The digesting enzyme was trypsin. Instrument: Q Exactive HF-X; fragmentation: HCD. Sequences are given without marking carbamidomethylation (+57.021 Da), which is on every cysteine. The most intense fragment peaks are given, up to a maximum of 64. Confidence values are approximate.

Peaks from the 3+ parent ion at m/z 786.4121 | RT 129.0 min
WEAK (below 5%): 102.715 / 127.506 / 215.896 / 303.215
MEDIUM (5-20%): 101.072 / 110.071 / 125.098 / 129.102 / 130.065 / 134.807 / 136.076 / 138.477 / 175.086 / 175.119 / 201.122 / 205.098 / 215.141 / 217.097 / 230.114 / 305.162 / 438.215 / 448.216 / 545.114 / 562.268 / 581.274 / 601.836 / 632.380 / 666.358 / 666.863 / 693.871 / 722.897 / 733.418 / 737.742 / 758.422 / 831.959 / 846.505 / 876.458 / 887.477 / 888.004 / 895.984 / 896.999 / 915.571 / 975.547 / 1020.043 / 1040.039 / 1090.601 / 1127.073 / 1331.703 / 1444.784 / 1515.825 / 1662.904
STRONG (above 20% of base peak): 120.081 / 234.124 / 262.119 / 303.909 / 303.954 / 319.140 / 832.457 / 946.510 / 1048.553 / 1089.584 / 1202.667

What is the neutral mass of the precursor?
Using (m/z − 1.00728) × 3, the mass is 2356.214 Da.

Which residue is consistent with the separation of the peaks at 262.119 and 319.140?
The separation is 57.021, consistent with glycine (G) at residue mass 57.021.

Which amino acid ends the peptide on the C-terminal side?
Arginine [R].

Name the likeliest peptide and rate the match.
NFGFTQFALELNELTSELKR - secure, 99%

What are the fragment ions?
Imm-Q: 101.072
Imm-F: 120.081
y1: 175.119
internal-FG: 205.098
internal-LT: 215.141
internal-TQ: 230.114
a2: 234.124
b2: 262.119
y2: 303.215
b3: 319.140
internal-TQFA: 448.216
y10++: 601.836
y5: 632.380
y11++: 666.358
y11++ isotope: 666.863
y12++: 722.897
y6: 733.418
y13++: 758.422
y14++: 831.959
y14++ isotope: 832.457
y7: 846.505
y15-NH3++: 887.477
y15++: 895.984
y16++: 946.510
y8: 975.547
y17++: 1020.043
y18-NH3++: 1040.039
y18++: 1048.553
y9: 1089.584
y10: 1202.667
y11: 1331.703
y12: 1444.784
y13: 1515.825
y14: 1662.904

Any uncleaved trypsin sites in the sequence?
Number missed: 1, directly after K19.